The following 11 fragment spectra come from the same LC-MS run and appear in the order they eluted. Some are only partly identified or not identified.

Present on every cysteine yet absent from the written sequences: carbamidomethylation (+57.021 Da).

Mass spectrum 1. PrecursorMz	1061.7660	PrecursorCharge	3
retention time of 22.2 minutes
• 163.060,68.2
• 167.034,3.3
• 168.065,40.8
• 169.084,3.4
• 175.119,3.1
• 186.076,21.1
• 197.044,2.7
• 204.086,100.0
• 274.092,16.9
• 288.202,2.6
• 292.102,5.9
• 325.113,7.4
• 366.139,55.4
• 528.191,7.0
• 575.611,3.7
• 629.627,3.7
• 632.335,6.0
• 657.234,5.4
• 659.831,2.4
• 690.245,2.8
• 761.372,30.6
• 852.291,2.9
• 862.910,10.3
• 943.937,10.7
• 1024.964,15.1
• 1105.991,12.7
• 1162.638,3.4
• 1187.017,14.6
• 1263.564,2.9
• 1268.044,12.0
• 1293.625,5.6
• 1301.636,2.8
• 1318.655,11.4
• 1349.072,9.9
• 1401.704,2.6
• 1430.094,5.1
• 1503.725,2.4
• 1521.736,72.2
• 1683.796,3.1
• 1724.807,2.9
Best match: IDSTGNVTNELR plus an N-glycan near 1865 Da; its composition is open
Confidence in the match: 0.90
Other contenders: nothing close
Fragment ions: 175.12 is y1; 288.20 is y2; 632.34 is y5; 168.07 is ox HexNAc-2H2O; 186.08 is ox HexNAc-H2O; 204.09 is ox HexNAc; 366.14 is ox HexHexNAc; 528.19 is ox Hex2HexNAc; 575.61 is Y2+++; 629.63 is Y3+++; 659.83 is Y0++; 761.37 is Y1++; 862.91 is Y2++; 943.94 is Y3++; 1024.96 is Y4++; 1105.99 is Y5++; 1318.66 is Y0; 1521.74 is Y1; 1724.81 is Y2

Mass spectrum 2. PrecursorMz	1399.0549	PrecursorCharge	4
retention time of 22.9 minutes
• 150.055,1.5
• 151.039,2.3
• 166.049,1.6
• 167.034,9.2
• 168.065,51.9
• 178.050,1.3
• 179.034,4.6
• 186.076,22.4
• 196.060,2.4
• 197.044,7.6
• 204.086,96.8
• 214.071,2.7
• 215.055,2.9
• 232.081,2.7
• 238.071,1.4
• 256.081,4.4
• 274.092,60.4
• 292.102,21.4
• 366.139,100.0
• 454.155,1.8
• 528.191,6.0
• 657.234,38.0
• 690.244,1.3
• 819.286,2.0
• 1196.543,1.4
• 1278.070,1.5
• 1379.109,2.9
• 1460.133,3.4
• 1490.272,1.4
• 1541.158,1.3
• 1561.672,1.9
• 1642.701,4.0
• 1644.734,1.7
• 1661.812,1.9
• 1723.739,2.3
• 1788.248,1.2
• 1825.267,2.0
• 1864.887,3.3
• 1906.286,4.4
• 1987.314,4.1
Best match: none found

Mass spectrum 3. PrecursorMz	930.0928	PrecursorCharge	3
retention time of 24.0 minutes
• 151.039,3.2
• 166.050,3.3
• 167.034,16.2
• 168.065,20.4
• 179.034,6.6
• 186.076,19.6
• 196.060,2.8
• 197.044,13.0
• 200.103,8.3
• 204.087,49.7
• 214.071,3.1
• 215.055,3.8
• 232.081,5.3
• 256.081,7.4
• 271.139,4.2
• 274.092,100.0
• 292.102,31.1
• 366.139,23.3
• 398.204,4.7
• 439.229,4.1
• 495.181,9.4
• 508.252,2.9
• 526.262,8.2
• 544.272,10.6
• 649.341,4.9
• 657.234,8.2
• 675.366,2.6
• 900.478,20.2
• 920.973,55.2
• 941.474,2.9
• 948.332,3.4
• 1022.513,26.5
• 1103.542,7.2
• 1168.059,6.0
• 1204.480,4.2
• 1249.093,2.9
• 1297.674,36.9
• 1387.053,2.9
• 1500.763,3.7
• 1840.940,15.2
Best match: unknown

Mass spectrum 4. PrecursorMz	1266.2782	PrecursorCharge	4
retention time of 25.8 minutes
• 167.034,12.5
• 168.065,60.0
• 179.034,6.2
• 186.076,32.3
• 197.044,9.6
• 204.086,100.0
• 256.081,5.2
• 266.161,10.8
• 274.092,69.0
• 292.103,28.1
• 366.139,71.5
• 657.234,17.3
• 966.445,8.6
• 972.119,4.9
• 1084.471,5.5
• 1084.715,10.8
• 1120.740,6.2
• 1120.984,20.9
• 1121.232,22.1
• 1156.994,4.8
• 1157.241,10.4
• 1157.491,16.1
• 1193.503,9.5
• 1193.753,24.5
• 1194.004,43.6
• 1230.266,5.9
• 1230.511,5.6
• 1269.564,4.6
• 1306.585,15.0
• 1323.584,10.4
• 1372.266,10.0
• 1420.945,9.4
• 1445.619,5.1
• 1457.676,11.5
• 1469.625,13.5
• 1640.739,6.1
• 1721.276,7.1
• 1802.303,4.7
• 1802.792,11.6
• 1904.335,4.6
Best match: none found

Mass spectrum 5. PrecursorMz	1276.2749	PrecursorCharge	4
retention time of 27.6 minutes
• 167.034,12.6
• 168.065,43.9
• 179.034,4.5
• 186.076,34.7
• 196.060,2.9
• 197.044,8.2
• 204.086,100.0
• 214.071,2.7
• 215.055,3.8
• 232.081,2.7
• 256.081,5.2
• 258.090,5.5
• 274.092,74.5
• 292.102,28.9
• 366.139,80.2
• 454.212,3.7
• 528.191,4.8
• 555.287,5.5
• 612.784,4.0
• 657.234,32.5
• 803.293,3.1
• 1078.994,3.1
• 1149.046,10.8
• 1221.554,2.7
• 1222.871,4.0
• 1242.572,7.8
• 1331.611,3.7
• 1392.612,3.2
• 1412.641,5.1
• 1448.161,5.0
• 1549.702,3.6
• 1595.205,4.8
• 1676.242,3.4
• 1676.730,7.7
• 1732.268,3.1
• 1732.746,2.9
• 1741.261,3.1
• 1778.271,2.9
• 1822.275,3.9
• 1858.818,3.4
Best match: unassigned

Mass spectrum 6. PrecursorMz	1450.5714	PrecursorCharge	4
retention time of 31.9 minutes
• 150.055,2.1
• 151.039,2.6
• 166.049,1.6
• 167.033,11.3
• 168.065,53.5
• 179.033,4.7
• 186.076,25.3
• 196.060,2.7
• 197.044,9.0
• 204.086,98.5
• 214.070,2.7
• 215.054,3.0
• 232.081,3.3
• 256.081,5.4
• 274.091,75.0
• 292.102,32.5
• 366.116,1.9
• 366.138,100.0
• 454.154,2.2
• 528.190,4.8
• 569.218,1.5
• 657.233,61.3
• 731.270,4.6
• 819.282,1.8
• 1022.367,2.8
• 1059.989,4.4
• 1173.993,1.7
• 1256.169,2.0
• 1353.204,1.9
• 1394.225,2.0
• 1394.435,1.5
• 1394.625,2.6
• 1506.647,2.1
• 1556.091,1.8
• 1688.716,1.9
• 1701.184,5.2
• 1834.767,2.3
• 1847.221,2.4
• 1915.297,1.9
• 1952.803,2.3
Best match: unassigned

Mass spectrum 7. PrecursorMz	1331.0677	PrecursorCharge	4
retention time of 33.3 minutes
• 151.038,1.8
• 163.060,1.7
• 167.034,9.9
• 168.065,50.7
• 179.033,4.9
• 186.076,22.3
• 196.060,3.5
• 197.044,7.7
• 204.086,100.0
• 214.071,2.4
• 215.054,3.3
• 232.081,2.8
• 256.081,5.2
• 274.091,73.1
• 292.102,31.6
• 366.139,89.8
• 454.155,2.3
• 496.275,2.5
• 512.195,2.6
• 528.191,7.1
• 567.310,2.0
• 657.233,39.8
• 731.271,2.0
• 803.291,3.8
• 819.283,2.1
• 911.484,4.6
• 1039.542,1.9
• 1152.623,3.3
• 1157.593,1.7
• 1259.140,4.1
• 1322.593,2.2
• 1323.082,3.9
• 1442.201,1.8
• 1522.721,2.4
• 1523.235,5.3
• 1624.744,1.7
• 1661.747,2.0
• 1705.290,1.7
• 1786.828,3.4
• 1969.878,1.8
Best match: VTQVYAEN[+3007.0580]GTVLQGSTVASVYK
Confidence in the match: 0.90
Other contenders: nothing close
Mods: an N-glycan of composition HexNAc5Hex6Fuc1NeuAc3 on N8; Monoisotopic mass: 5320.2432 Da
Fragment ions: 496.28 is y4; 567.31 is y5; 911.48 is y9; 1039.54 is y10; 1152.62 is y11; 168.07 is ox HexNAc-2H2O; 186.08 is ox HexNAc-H2O; 204.09 is ox HexNAc; 274.09 is ox NeuAc-H2O; 292.10 is ox NeuAc; 366.14 is ox HexHexNAc; 512.20 is ox HexHexNAcFuc; 528.19 is ox Hex2HexNAc; 657.23 is ox HexHexNAcNeuAc; 1157.59 is Y0++; 1259.14 is Y1++; 1522.72 is Y4++; 1523.24 is Y4++ isotope

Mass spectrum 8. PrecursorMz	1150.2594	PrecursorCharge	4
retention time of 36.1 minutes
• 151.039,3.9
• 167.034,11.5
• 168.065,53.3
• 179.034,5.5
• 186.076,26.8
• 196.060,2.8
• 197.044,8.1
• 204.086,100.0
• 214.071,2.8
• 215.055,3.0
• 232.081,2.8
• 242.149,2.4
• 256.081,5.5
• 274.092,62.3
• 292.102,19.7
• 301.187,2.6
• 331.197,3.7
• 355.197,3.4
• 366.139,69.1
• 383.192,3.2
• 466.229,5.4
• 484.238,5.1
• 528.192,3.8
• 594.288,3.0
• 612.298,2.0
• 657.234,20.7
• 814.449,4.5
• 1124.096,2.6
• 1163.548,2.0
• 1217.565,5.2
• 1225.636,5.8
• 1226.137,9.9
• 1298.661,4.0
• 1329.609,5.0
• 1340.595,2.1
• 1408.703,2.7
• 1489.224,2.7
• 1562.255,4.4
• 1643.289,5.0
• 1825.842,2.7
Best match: unidentified

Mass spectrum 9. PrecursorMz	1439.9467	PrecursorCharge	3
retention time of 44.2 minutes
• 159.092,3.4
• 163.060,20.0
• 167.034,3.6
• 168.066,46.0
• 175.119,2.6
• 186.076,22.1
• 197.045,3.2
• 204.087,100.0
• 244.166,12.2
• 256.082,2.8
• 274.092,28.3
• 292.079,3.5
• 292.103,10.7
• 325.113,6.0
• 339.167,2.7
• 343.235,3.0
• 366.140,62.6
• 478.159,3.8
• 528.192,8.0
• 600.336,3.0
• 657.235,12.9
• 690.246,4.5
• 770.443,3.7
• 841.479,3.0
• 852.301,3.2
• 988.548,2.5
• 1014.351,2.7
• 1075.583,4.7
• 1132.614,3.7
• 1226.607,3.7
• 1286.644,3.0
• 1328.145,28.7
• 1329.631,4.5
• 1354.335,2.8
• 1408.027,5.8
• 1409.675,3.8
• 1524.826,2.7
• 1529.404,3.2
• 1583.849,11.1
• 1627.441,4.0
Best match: CMWSSALNSLNLSFAGLEQVPK with an N-glycan of about 1865 Da, composition not settled, taking the precursor as the M+1 isotope peak
Confidence in the match: 0.90
Other contenders: nothing close
Fragment ions: 244.17 is y2; 343.24 is y3; 600.34 is y5; 770.44 is y7; 841.48 is y8; 988.55 is y9; 1075.58 is y10; 292.08 is b2; 478.16 is b3; 168.07 is ox HexNAc-2H2O; 186.08 is ox HexNAc-H2O; 204.09 is ox HexNAc; 366.14 is ox HexHexNAc; 528.19 is ox Hex2HexNAc; 1226.61 is Y0++; 1328.15 is Y1++; 159.09 is W immonium

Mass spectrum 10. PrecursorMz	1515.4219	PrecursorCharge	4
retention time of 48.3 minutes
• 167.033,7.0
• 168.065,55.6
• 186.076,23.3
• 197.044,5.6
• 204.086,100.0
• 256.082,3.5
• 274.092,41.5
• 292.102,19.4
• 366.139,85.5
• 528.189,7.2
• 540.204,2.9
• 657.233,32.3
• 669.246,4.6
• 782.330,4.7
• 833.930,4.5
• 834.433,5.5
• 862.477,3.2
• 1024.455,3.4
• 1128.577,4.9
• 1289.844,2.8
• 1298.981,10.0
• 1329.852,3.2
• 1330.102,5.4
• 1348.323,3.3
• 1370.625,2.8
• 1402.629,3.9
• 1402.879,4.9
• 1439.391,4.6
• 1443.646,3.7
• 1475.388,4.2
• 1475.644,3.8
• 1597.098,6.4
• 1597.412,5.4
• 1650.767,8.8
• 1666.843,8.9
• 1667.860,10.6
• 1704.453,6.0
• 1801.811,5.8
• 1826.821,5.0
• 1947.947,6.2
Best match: unidentified

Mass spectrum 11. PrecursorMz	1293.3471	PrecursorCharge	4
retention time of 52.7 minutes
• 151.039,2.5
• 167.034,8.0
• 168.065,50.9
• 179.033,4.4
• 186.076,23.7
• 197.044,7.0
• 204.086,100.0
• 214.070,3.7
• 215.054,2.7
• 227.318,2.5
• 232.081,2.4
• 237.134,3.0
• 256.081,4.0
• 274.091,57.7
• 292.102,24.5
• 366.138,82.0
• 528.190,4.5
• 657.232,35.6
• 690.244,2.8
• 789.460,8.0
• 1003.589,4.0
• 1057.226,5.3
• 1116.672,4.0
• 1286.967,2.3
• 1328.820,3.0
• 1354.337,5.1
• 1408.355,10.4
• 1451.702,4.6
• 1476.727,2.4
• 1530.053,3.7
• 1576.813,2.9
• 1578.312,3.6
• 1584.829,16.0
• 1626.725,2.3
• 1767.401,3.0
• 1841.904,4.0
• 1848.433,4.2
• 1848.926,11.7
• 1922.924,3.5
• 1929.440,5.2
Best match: VHN[+2204.7724]GSEILFSYFQDLVITLPFELRK
Confidence in the match: 0.90
Other contenders: nothing close
Mods: an N-glycan of composition HexNAc4Hex5NeuAc2 on N3; Monoisotopic mass: 5169.3474 Da
Fragment ions: 789.46 is y6; 1003.59 is y8; 1116.67 is y9; 1328.82 is y11; 237.13 is b2; 168.07 is ox HexNAc-2H2O; 186.08 is ox HexNAc-H2O; 204.09 is ox HexNAc; 274.09 is ox NeuAc-H2O; 292.10 is ox NeuAc; 366.14 is ox HexHexNAc; 528.19 is ox Hex2HexNAc; 657.23 is ox HexHexNAcNeuAc; 1584.83 is Y1++; 1767.40 is Y3++; 1848.43 is Y4++; 1929.44 is Y5++; 1848.93 is Y4++ isotope

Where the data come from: The sample: material: plasma. Protease for the digest: trypsin. Precursor fragmentation: HCD.